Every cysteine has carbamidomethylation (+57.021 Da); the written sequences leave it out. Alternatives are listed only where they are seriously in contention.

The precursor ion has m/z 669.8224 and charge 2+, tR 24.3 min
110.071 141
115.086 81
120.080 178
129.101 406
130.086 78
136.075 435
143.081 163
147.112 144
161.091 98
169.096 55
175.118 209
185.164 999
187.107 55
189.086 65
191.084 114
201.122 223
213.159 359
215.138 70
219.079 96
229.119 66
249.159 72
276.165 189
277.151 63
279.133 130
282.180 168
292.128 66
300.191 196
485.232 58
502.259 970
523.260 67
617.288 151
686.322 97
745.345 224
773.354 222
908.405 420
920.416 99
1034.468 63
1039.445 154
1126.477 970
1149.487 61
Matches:
1. VISMYQDPETR (0.99)
PTMs: none
Elemental formula: C57H91N15O20S
Explained intensity: 71%
Bonds covered: 8 of 10
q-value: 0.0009
Measured neutral mass: 1337.630 Da
Order not shown by the fragments: V1-I2, P8-E9
What each peak is:
y1	175.118
y2	276.165
y4	502.259
y5	617.288
y6	745.345
y7	908.405
y8	1039.445
y9	1126.477
b2	213.159
b3	300.191
y4-NH3	485.232
b3-H2O	282.180
a2	185.164
internal-SM-CO	191.084
internal-IS	201.122
internal-SM	219.079
internal-YQ	292.128
Imm-Y	136.075

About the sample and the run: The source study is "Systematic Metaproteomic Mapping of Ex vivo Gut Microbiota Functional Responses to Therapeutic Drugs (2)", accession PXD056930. Conditions of this sample: organism: human gut metagenome; material: feces (ex vivo cultured gut microbiota). The digest was prepared with trypsin. Acquisition: HCD on Orbitrap Exploris 480.